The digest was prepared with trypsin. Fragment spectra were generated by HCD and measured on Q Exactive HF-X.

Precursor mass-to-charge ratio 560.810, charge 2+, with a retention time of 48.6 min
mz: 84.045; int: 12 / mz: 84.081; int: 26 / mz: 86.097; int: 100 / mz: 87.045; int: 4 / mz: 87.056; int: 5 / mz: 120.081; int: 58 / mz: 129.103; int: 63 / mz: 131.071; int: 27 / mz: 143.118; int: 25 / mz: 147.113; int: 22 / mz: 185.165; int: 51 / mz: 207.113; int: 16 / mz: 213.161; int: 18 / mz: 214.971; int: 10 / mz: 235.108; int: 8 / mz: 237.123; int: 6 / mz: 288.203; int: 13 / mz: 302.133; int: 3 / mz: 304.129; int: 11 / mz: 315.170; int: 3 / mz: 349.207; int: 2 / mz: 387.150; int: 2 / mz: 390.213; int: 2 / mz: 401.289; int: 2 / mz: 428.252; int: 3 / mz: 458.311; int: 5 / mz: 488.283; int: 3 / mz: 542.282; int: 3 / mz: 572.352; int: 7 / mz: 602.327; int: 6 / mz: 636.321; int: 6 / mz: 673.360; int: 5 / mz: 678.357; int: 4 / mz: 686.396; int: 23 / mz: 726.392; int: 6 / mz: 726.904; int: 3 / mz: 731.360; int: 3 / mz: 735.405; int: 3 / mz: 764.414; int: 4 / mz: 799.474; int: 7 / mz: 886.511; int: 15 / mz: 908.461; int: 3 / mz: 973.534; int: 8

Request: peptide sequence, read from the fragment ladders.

The precursor at m/z 560.810, charge 2+, has a neutral mass of 1119.605 Da.

y fragments, read from the C-terminus, starting with one water and one proton (19.018):
y2 288.203: +269.185 = maybe L/I + R; order not shown
y3 401.289: +113.086 = L/I
y4 458.311: +57.022 = G
y5 572.352: +114.041 = N
y6 686.396: +114.044 = N
y7 799.474: +113.078 = L/I
y8 886.511: +87.037 = S
y9 973.534: +87.023 = S
From the last y ion to the intact peptide (MH+): 147.08 = F

These steps get as far as FSSLNNGL[gap 269.185], leaving the gaps open. Mass does not tell L from I, so L stands for either.

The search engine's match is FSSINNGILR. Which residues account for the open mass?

269.185: LR, 269.185 by calculation
The whole peptide comes to 1119.604 Da, against 1119.605 measured.

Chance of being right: 0.99
Ions assigned:
* 86.097 = imm. L/I
* 87.056 = imm. N
* 120.081 = imm. F
* 207.113 = a2
* 235.108 = b2
* 288.203 = y2
* 304.129 = b3-H2O
* 401.289 = y3
* 458.311 = y4
* 572.352 = y5
* 686.396 = y6
* 799.474 = y7
* 886.511 = y8
* 973.534 = y9